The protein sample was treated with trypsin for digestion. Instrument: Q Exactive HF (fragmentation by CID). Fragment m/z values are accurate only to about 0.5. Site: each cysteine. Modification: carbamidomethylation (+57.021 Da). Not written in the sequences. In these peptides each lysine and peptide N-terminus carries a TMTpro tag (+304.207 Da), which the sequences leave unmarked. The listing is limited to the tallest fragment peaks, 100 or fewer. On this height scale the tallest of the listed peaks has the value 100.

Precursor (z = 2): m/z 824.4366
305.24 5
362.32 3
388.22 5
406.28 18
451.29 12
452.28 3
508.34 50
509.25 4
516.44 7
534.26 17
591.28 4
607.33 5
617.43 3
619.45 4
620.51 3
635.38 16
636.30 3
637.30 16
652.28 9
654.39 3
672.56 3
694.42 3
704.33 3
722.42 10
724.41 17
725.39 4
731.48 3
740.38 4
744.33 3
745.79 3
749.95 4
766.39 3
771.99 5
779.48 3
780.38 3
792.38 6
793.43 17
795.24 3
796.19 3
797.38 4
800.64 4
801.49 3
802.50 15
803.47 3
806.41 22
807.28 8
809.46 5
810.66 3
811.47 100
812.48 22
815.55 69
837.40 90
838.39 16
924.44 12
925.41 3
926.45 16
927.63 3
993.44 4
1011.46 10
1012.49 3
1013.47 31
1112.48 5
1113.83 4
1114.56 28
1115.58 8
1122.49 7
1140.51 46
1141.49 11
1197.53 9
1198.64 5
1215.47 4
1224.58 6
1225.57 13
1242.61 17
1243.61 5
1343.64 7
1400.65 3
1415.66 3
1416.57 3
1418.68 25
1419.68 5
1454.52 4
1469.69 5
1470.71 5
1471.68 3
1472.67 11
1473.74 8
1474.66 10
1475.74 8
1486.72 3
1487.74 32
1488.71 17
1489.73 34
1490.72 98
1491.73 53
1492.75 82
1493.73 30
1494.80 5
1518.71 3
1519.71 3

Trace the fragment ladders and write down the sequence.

Precursor: m/z 824.4366; charge: 2+; neutral mass: 1646.859 Da.

y series, read from the C-terminus, starting from water plus a proton (19.018):
y1 451.29: +432.27 = K(+304.21)
y2 508.34: +57.05 = G
y3 637.30: +128.96 = E
y4 724.41: +87.11 = S
y5 811.47: +87.06 = S
y6 926.45: +114.98 = D
y7 1013.47: +87.02 = S
y8 1114.56: +101.09 = T
y9 1242.61: +128.05 = Q
From the last y ion to the whole peptide (MH+): 405.26 = T with the terminal +304.21

Here is the b series, read from the N-terminus and starting from a proton (1.007):
b1 406.28: +405.27 = T with the terminal +304.21
b2 534.26: +127.98 = Q
b3 635.38: +101.12 = T
b4 722.42: +87.04 = S
b5 837.40: +114.98 = D
b6 924.44: +87.04 = S
b7 1011.46: +87.02 = S
b8 1140.51: +129.05 = E
b9 1197.53: +57.02 = G
Whole peptide (MH+, less water) minus the last b ion: 432.33 = K(+304.21)

TQTSDSSEGK matches; calculated mass 1646.861 Da.

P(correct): 0.99
Annotation: {"y1": 451.29, "y2": 508.34, "y3": 637.30, "y4": 724.41, "y5": 811.47, "y6": 926.45, "y7": 1013.47, "y8": 1114.56, "y9": 1242.61, "b1": 406.28, "b2": 534.26, "b3": 635.38, "b4": 722.42, "b5": 837.40, "b6": 924.44, "b7": 1011.46, "b8": 1140.51, "b9": 1197.53, "y3-H2O": 619.45, "y5-H2O": 793.43, "y9-H2O": 1224.58, "y9-NH3": 1225.57, "b2-H2O": 516.44, "b3-H2O": 617.43, "b4-H2O": 704.33, "b7-H2O": 993.44, "b8-H2O": 1122.49, "a3": 607.33, "a4": 694.42, "a5": 809.46, "precursor-H2O^2": 815.55, "y1 iso1": 452.28, "y2 iso1": 509.25, "b3 iso1": 636.30, "y4 iso1": 725.39, "y5 iso1": 812.48, "b5 iso1": 838.39, "b6 iso1": 925.41, "y6 iso1": 927.63, "b7 iso1": 1012.49, "y8 iso1": 1115.58, "b8 iso1": 1141.49, "b9 iso1": 1198.64, "y9 iso1": 1243.61}